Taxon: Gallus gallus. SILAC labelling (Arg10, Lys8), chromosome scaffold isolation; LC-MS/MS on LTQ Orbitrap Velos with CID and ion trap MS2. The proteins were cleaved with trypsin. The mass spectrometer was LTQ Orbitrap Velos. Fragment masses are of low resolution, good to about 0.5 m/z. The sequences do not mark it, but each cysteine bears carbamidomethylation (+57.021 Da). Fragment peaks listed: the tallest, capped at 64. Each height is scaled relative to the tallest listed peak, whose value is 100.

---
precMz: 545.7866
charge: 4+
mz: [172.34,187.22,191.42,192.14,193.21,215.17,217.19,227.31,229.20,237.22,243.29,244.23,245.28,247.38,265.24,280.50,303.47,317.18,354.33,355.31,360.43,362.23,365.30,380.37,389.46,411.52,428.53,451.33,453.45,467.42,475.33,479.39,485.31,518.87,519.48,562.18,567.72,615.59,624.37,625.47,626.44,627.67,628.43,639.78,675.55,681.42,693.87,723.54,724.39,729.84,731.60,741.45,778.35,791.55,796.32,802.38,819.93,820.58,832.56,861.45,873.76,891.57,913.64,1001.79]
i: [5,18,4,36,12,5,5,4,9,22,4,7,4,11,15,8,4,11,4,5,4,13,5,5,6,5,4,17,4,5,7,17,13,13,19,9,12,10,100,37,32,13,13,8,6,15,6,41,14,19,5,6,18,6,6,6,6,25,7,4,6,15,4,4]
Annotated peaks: a2 237.22, b2 265.24, b3-H2O 362.23, b3 380.37, a4 451.33, b4 479.39, y10-H2O^2 615.59, y10^2 624.37, y5 681.42, b6 723.54, b6+i 724.39, y12^2 729.84, y13^2 778.35, b7 820.58, y7 891.57, y8-H2O 1001.79
Suggested sequence: YTDVFPPIPMKPIYSFHK
Conf.: confident, 99%
PTMs: none
Precursor error: -0.1 ppm
Matched intensity: 45%
Bond coverage: 9 of 17
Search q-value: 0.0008
Protein match: Nucleolar protein 6 (NOL6, A0A8V0Y6V2)
Observed mass: 2179.117 Da
Order taken from the database: Y1-T2, P9-K11, P12-I13, Y14-K18